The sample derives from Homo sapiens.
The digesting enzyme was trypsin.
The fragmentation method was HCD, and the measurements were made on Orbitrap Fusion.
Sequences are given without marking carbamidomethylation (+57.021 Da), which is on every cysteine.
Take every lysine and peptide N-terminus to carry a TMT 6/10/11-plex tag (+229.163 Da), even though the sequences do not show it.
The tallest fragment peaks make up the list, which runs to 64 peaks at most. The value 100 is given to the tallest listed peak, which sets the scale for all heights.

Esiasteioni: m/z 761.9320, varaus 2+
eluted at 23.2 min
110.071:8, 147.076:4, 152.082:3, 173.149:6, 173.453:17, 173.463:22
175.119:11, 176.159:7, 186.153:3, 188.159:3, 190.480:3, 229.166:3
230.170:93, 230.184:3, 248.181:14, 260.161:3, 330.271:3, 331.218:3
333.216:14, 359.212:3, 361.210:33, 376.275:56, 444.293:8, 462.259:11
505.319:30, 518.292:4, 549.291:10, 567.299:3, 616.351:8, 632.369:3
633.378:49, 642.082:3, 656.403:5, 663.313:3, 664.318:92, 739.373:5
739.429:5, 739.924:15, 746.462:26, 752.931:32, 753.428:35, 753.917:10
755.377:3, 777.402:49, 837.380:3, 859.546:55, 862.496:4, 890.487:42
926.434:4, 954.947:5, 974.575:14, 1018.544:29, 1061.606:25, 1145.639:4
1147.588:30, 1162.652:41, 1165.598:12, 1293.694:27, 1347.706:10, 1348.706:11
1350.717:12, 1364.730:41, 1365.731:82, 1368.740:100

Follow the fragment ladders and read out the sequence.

Charge 2+ and m/z 761.9320 put the neutral mass of the precursor at 1521.849 Da.

In the y series, reading runs from the C-terminus and begins at water plus a proton (19.018):
y1 376.275: +357.257 = K(+229.16)
y2 505.319: +129.044 = E
y3 633.378: +128.059 = Q
y4 746.462: +113.084 = L/I
y5 859.546: +113.084 = L/I
y6 974.575: +115.029 = D
y7 1061.606: +87.031 = S
y8 1162.652: +101.046 = T
Taking the last y ion from MH+ leaves 360.20 = M with the terminal +229.16

b-ion series, N-terminus onward, starting at 1.007 (a proton):
b1 361.210: +360.203 = M with the terminal +229.16
b2 462.259: +101.049 = T
b3 549.291: +87.032 = S
b4 664.318: +115.027 = D
b5 777.402: +113.084 = L/I
b6 890.487: +113.085 = L/I
b7 1018.544: +128.057 = Q
b8 1147.588: +129.044 = E
(MH+ - H2O) less the final b ion: 357.26 = K(+229.16)

The spectrum is assigned to MTSDLIQEK, calculated mass 1521.848 Da. The mass differences alone cannot distinguish L from I.

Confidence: very high, 99%
Peak assignments: 230.170 -> cleaved tag, 333.216 -> a1, 361.210 -> b1, 376.275 -> y1, 462.259 -> b2, 505.319 -> y2, 549.291 -> b3, 616.351 -> y3-17, 633.378 -> y3, 664.318 -> b4, 746.462 -> y4, 752.931 -> precursor-18^2, 753.428 -> precursor-18^2 M+1, 777.402 -> b5, 859.546 -> y5, 862.496 -> a6, 890.487 -> b6, 974.575 -> y6, 1018.544 -> b7, 1061.606 -> y7, 1147.588 -> b8, 1162.652 -> y8